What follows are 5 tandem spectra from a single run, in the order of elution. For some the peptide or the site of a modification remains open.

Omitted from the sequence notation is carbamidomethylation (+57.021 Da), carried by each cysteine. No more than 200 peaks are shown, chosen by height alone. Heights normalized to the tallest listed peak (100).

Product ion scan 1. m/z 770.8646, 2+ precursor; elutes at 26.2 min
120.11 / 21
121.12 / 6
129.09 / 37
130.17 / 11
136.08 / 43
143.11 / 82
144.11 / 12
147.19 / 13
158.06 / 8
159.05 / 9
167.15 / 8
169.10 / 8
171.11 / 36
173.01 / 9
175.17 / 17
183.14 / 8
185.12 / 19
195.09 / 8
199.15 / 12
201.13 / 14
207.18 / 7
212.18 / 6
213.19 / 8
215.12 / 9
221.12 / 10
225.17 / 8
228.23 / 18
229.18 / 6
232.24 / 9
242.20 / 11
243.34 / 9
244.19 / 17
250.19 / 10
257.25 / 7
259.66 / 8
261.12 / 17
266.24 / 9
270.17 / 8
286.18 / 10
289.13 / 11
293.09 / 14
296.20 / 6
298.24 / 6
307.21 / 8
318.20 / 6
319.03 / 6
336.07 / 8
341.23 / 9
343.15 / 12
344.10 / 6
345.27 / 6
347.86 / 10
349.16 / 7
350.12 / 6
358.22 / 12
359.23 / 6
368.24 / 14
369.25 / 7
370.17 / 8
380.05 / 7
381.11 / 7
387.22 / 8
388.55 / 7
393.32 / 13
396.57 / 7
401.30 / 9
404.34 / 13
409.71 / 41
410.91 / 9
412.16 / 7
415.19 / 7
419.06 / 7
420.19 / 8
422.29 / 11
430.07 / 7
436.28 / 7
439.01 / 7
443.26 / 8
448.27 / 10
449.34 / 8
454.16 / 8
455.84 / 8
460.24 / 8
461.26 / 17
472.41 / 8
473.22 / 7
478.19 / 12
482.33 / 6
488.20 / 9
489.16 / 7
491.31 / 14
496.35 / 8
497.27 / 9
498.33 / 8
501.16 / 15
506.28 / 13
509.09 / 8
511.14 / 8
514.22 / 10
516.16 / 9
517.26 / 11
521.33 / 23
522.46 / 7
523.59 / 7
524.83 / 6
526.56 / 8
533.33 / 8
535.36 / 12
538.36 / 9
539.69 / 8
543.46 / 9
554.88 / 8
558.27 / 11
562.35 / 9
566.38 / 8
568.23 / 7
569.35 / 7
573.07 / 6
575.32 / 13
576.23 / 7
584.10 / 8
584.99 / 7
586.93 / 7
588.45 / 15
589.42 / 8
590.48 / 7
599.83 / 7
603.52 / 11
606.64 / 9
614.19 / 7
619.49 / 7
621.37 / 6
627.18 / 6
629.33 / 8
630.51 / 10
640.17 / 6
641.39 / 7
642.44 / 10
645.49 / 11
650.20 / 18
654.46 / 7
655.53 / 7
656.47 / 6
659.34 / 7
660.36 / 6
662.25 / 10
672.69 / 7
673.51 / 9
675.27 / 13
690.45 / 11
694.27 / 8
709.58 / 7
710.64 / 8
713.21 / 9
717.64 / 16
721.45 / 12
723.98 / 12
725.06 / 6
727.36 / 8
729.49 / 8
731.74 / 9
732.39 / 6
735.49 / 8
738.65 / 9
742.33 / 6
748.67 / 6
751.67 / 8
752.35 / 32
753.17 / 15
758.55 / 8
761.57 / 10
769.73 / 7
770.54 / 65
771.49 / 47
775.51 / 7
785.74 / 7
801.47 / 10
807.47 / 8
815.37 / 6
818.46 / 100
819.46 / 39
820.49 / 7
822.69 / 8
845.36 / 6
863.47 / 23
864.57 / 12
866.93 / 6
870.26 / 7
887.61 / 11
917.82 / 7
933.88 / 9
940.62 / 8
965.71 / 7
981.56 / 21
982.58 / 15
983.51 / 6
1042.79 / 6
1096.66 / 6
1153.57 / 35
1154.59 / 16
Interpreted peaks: nothing assigned
Candidate peptides: unknown

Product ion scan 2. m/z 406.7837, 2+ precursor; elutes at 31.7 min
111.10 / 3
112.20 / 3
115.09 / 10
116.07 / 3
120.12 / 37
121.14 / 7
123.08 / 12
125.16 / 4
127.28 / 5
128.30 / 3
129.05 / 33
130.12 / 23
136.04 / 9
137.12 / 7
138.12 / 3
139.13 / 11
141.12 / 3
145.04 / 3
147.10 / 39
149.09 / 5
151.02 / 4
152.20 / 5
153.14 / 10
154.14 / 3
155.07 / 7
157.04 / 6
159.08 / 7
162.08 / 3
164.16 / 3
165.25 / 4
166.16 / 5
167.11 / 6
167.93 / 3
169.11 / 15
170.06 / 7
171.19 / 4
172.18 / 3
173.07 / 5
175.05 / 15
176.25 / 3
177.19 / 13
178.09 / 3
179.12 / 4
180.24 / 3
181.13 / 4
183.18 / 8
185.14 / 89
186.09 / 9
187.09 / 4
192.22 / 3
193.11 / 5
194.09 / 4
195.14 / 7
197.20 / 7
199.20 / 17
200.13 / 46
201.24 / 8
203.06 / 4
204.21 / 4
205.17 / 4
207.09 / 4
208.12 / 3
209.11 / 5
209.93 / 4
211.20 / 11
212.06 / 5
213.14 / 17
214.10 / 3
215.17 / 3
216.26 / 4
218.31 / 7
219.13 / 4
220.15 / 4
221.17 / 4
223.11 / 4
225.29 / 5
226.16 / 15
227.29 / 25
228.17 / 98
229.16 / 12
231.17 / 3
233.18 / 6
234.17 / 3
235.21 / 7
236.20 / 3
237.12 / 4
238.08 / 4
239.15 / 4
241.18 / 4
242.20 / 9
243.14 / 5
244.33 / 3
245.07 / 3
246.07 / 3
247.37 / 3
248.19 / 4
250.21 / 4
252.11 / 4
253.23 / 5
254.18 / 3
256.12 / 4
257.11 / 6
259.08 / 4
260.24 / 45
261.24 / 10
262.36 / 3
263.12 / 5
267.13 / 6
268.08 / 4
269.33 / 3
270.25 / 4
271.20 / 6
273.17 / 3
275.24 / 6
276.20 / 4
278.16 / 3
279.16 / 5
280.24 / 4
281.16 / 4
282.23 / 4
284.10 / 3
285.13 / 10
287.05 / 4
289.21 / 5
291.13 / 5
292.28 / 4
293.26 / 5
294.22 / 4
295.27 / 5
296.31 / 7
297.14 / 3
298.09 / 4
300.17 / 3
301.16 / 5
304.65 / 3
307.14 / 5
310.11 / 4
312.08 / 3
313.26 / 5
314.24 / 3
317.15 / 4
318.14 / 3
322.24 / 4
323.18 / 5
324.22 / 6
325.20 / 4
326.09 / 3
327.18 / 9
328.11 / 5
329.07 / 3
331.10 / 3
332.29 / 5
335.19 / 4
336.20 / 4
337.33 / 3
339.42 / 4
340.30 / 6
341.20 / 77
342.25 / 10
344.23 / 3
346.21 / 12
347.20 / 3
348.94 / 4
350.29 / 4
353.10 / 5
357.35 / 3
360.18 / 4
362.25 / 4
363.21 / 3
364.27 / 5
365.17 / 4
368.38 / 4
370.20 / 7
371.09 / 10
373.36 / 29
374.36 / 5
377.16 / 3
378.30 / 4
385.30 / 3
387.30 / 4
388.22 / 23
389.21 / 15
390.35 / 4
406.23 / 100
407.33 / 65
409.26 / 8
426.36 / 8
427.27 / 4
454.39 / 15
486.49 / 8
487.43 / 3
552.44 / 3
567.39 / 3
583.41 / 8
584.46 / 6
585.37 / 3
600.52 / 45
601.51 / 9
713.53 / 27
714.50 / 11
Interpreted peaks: 147.10 is y1 +K; 260.24 is y2 +L; 373.36 is y3 +I; 600.52 is y5 +NI; 713.53 is y6 +L; 213.14 is b2 +VL; 327.18 is b3 +N; 129.05 is y1-18; 242.20 is y2-18; 583.41 is y5-17; 185.14 is a2; 374.36 is y3 13C; 601.51 is y5 13C; 714.50 is y6 13C
Candidate peptides:
  VLNIILK (low)
  VLNLILK (very low)

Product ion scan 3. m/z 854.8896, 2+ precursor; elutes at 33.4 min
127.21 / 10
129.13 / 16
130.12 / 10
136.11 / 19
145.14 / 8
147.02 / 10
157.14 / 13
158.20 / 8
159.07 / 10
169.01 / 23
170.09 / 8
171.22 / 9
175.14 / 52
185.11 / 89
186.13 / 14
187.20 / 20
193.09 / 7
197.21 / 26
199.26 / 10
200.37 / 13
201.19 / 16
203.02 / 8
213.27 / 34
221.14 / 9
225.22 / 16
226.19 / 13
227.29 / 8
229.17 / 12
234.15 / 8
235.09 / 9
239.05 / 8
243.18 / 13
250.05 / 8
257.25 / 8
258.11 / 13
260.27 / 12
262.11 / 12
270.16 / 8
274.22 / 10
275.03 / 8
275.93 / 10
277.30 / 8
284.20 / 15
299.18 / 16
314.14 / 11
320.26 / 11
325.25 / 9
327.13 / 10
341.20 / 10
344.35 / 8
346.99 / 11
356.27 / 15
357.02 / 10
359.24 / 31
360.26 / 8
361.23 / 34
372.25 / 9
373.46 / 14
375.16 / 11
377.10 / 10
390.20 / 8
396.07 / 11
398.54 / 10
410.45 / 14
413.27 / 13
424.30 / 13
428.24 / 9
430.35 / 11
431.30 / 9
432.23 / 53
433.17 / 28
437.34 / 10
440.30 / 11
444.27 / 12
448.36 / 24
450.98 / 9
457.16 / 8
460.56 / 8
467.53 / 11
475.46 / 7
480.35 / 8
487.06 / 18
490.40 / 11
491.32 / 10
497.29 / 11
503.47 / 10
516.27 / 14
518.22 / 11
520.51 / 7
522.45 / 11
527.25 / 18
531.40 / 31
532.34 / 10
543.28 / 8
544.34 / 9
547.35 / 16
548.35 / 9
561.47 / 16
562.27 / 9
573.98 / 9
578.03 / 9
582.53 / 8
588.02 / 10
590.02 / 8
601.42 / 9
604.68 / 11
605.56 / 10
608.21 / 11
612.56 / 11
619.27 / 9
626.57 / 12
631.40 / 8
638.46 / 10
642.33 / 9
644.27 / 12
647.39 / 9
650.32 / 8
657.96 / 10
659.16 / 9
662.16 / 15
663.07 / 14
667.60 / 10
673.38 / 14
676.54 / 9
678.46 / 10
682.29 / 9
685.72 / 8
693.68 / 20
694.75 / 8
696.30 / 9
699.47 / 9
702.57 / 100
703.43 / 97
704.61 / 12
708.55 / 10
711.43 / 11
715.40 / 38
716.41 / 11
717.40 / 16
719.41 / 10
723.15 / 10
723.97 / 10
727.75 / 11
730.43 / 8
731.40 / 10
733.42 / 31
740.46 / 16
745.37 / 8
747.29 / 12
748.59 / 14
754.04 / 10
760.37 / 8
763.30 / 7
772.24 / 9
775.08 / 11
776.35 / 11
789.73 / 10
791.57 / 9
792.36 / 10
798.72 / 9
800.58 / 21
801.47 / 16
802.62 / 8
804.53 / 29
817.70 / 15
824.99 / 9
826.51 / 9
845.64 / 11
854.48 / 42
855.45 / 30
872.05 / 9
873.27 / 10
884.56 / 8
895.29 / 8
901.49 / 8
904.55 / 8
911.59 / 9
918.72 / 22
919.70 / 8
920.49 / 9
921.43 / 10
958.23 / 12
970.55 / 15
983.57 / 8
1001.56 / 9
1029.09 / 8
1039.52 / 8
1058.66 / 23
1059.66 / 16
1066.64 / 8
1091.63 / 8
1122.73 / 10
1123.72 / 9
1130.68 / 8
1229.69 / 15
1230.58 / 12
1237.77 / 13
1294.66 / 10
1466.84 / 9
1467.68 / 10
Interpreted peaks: nothing assigned
Candidate peptides: no confident match

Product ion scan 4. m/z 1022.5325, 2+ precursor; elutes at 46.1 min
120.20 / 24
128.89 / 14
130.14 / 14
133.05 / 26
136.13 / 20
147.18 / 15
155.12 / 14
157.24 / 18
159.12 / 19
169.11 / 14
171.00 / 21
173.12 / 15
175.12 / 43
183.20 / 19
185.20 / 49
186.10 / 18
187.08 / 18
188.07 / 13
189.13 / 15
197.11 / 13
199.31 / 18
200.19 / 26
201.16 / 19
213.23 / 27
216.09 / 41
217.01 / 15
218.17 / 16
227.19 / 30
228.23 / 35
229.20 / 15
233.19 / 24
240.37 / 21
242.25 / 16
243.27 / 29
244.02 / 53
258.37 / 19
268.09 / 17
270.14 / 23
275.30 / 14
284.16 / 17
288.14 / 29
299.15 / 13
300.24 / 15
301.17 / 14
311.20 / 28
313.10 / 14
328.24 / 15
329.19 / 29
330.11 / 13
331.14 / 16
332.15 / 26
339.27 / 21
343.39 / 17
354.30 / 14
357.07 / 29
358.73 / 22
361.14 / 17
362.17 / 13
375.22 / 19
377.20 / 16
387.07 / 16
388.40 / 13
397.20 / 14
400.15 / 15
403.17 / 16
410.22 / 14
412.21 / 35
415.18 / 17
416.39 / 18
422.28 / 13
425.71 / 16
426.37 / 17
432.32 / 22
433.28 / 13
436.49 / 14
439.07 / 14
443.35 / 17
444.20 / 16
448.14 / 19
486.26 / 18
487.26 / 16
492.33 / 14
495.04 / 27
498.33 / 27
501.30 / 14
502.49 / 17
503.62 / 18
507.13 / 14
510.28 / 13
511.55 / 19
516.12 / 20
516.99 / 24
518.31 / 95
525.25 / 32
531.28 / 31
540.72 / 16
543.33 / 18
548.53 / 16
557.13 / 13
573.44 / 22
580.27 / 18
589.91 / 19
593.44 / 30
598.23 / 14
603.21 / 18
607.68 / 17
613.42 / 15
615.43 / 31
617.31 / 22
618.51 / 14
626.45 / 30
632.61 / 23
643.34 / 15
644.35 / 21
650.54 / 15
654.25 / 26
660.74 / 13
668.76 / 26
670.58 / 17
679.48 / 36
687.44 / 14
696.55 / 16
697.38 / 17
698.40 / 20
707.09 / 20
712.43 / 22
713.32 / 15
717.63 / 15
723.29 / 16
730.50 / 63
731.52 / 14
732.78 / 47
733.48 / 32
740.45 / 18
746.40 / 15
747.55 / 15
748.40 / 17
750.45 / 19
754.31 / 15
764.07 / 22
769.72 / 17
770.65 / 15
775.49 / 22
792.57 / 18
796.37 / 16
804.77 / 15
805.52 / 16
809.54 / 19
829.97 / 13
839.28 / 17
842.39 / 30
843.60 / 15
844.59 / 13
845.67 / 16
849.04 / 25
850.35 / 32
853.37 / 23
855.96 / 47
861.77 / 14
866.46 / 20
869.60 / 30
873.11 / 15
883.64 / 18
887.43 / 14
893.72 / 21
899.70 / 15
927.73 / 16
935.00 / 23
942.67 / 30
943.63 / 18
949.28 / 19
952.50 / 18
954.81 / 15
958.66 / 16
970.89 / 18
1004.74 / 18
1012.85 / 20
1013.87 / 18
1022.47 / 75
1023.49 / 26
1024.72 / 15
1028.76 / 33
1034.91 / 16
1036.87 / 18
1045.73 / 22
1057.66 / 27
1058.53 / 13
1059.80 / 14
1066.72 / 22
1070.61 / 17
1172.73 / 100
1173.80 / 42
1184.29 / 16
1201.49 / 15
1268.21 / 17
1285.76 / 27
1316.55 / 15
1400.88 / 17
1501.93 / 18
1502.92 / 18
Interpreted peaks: nothing assigned
Candidate peptides: unknown

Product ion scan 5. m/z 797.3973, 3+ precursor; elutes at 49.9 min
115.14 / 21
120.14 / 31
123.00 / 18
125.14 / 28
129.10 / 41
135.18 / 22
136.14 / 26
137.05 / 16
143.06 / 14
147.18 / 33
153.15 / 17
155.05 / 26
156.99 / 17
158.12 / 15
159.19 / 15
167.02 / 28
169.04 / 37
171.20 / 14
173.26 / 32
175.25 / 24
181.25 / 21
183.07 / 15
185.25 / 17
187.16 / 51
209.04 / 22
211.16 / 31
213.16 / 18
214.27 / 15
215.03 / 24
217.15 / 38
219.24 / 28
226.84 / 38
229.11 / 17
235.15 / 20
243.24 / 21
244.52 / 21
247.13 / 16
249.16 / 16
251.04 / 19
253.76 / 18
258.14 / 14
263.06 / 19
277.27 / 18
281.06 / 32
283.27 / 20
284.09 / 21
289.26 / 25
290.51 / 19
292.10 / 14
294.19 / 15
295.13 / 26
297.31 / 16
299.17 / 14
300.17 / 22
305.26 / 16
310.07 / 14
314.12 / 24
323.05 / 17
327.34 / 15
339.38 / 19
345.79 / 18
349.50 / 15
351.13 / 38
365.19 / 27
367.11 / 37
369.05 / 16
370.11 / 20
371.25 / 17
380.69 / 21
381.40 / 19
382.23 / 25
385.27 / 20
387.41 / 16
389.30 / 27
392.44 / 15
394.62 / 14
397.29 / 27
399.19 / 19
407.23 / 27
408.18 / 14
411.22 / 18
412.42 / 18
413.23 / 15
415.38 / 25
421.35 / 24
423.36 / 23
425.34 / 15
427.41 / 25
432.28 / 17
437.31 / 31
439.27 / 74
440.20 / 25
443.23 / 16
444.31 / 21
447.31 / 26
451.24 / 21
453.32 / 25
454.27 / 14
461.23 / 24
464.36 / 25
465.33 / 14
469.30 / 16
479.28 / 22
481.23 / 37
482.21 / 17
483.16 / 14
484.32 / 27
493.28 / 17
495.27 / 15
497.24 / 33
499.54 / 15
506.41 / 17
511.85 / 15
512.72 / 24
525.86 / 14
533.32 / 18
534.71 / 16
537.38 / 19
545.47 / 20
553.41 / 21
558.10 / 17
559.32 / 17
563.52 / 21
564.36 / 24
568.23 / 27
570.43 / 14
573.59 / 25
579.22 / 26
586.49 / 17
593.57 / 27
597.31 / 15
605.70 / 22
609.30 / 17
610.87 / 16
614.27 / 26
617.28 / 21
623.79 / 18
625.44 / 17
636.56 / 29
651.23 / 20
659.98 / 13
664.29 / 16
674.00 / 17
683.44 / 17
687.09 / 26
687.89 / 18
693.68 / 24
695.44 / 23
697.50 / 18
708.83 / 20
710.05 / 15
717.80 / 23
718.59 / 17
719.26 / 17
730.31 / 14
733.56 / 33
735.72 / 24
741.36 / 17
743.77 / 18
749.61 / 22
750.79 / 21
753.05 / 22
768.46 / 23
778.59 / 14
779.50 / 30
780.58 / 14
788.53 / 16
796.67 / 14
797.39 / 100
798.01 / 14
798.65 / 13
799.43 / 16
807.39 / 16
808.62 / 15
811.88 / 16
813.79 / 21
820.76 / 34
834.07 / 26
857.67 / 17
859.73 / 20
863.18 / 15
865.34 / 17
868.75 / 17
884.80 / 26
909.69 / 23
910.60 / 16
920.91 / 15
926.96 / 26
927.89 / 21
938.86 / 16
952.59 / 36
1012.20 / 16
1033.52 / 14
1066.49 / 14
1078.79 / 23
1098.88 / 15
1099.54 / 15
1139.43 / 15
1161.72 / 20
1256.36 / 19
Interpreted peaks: nothing assigned
Candidate peptides: unassigned

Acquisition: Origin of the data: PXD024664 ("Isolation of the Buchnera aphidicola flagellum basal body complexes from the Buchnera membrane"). Species: Buchnera aphidicola str. APS (Acyrthosiphon pisum). Buchnera cells isolated from pea aphids, lysed (lysozyme, EDTA, Triton, DNase), pH 10, 5000g spins, 30,000g pellet in TET buffer; SDS-PAGE bands excised; C18 nanoLC-MS/MS on Orbitrap Fusion, HCD; SEQUEST/Proteome Discoverer. Sample conditions: strain: APS (symbiont of Acyrthosiphon pisum); material: Buchnera cells isolated from pea aphids; host: Acyrthosiphon pisum line LSR1, 4th instar. Protease used: trypsin. Analysis was carried out on Orbitrap Fusion. Expect fragment mass errors of up to 0.5 m/z.